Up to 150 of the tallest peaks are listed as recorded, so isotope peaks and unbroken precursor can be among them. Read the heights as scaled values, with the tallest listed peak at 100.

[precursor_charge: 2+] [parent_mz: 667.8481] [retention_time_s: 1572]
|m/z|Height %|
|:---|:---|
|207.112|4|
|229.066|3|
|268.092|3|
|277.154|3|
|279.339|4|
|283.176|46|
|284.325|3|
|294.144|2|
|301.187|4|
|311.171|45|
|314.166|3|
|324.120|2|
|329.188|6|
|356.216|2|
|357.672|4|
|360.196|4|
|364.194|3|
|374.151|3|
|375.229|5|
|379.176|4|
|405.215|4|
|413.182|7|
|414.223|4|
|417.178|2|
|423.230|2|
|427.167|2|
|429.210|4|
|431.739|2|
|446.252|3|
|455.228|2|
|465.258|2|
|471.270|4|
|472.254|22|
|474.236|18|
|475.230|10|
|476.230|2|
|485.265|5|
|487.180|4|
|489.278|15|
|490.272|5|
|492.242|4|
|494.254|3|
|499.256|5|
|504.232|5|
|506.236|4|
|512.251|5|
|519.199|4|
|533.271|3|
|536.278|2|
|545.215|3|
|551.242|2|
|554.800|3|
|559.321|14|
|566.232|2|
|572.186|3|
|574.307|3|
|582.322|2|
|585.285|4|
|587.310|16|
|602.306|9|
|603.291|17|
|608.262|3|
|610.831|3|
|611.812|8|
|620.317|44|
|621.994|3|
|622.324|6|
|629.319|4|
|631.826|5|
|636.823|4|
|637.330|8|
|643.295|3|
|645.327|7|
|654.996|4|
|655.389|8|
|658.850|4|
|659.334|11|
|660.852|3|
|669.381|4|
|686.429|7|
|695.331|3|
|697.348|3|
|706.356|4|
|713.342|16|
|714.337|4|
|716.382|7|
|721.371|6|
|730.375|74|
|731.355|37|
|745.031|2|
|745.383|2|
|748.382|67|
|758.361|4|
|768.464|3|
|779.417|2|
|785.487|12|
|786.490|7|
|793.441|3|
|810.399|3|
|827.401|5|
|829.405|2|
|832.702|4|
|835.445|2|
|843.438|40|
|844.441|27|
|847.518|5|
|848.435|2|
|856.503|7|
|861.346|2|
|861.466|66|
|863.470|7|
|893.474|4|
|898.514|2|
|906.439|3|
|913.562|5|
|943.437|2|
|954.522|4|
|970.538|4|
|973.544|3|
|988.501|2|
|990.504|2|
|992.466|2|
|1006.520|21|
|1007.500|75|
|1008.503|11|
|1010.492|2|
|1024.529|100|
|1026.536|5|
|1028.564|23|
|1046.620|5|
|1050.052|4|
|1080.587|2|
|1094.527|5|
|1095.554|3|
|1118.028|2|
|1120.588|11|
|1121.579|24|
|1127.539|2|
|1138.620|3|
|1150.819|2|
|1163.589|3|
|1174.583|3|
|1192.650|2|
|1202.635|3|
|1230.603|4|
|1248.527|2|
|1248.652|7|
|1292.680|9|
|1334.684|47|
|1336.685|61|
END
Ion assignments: 277.15: internal-LY, 283.18: a3, 294.14: b3-NH3, 311.17: b3, 374.15: internal-QMN, 375.23: y3, 405.22: internal-YLQ, 471.27: y4-H2O, 472.25: y4-NH3, 474.24: b4, 489.28: y4, 559.32: a5, 587.31: b5, 602.31: y5-H2O, 603.29: y5-NH3, 610.83: y10(2+), 620.32: y5, 658.85: p-H2O(2+), 659.33: p-NH3(2+), 730.38: y6-H2O, 731.36: y6-NH3, 748.38: y6, 829.41: b7-NH3, 843.44: y7-H2O, 844.44: y7-H2O iso1, 861.47: y7, 943.44: b8-NH3, 1006.52: y8-H2O, 1007.50: y8-NH3, 1008.50: y8-NH3 iso1, 1024.53: y8, 1120.59: y9-NH3, 1202.64: y10-H2O, 1334.68: p
Call: NT(-h2o)LYLQMNSLR
Confidence: 0.90
Modified residues: dehydration on T2
Share of listed intensity explained: 61%
Precursor neutral mass: 1333.682 Da
Order not shown by the fragments: T2-L3, S9-R11

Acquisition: Sample species: Homo sapiens. Cleavage enzyme: trypsin. MS used: maXis.